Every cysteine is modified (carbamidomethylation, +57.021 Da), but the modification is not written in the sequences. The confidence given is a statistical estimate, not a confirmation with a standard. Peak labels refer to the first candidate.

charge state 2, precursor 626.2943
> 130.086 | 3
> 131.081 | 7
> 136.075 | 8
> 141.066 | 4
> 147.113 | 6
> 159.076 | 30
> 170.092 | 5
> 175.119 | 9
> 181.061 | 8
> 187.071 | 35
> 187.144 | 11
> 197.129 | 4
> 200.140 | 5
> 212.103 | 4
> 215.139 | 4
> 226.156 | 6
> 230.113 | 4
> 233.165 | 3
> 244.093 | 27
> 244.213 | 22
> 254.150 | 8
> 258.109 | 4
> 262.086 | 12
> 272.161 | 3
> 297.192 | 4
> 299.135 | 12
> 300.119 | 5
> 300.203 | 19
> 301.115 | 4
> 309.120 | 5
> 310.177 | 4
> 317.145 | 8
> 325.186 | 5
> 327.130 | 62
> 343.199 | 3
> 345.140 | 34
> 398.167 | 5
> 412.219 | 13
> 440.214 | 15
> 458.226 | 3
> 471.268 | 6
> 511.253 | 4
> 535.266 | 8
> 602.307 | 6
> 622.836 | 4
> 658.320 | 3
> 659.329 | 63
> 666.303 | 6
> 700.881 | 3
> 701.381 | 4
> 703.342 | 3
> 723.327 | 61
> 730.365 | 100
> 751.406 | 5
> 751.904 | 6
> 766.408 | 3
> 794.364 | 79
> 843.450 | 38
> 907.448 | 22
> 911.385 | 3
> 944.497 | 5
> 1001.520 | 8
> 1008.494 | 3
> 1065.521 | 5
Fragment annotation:
159.076 → a2
175.119 → y1
187.071 → b2
187.144 → int(TI-CO)
197.129 → int(TI-H2O)
212.103 → int(AGT-H2O)
215.139 → int(TI)
230.113 → int(AGT)
244.093 → b3
254.150 → int(GTI-H2O)
272.161 → int(GTI)
317.145 → a4
327.130 → b4-H2O
343.199 → int(AGTI)
345.140 → b4
440.214 → b5-H2O
458.226 → b5
471.268 → y4-CH4SO
511.253 → b6-H2O
535.266 → y4
602.307 → y5-CH4SO
659.329 → y6-CH4SO
666.303 → y5
723.327 → y6
730.365 → y7-CH4SO
794.364 → y7
843.450 → y8-CH4SO
907.448 → y8
944.497 → y9-CH4SO
1001.520 → y10-CH4SO
1008.494 → y9
1065.521 → y10
Possible identities:
* DAGTIAGMNVM(ox)R (very likely, 95%)
PTMs: oxidation on M11
Chemical formula: C49H86N16O18S2
Error: -0.6 ppm
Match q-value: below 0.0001
Residues whose order the peaks leave open: D1-A2, N9-M11

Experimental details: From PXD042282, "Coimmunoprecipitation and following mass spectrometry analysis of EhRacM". The origin of the sample is Entamoeba histolytica HM-1:IMSS. Sample details: strain: HM-1:IMSS; material: trophozoites; genotype: empty vector (pEhEx-HA mock); treatment: DSP crosslinking; medium: BIS medium; extract: anti-HA co-immunoprecipitation eluate. Digestion protease: trypsin. Instrument of acquisition: Orbitrap Fusion Lumos.